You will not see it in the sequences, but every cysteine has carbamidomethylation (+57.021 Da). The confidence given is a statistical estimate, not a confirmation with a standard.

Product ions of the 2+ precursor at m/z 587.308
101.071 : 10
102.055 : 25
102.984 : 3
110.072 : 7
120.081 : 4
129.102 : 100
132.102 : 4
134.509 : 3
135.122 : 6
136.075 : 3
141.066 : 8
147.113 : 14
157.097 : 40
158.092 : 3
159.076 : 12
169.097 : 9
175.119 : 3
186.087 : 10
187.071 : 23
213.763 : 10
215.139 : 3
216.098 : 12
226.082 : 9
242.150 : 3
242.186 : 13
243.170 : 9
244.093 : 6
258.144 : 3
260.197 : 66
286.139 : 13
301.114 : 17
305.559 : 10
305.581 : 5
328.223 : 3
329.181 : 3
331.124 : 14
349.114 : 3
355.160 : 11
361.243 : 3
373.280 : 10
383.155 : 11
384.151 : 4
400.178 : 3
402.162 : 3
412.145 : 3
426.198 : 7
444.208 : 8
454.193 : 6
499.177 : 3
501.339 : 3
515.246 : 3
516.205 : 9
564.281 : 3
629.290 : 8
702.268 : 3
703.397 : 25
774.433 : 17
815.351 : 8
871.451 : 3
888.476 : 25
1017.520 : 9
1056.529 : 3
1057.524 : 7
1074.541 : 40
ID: VGENADSQIKL (confidence 99%)
Molecular formula: C49H84N14O19
Matched intensity: 78%
Precursor neutral mass: 1172.601 Da
Residues whose order the peaks leave open: D6-S7
Peak labels:
* 129.102 = a(2)
* 260.197 = y(2)
* 1074.541 = y(10)
* 157.097 = b(2)
* 102.055 = imm E
* 888.476 = y(8)
* 703.397 = y(6)
* 187.071 = int(GE)
* 301.114 = int(GEN)
* 774.433 = y(7)
* 331.124 = int(DSQ)
* 286.139 = b(3)
* 242.186 = y(2)-H2O
* 159.076 = int(GE-CO)
* 216.098 = int(SQ)
* 383.155 = b(4)-NH3
* 373.280 = y(3)
* 101.071 = imm Q
* 186.087 = int(NA)
* 243.170 = y(2)-NH3
* 1017.520 = y(9)
* 226.082 = int(EN-H2O)
* 444.208 = int(DSQI)
* 1057.524 = y(10)-NH3
* 244.093 = int(EN)
* 454.193 = b(5)-NH3
* 132.102 = y(1)
* 329.181 = int(SQI)
* 501.339 = y(4)
* 871.451 = y(8)-NH3
* 402.162 = int(ADSQ)
* 242.150 = int(QI)
* 1056.529 = y(10)-H2O
* 400.178 = b(4)
* 158.092 = int(NA-CO)
* 258.144 = a(3)

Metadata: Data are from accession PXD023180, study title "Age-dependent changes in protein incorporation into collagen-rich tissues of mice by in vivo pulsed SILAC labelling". The sample was prepared from Mus musculus. Sample conditions: treatment: pulsed SILAC heavy lysine diet. Proteolysis: trypsin. For these spectra the fragmentation method was HCD.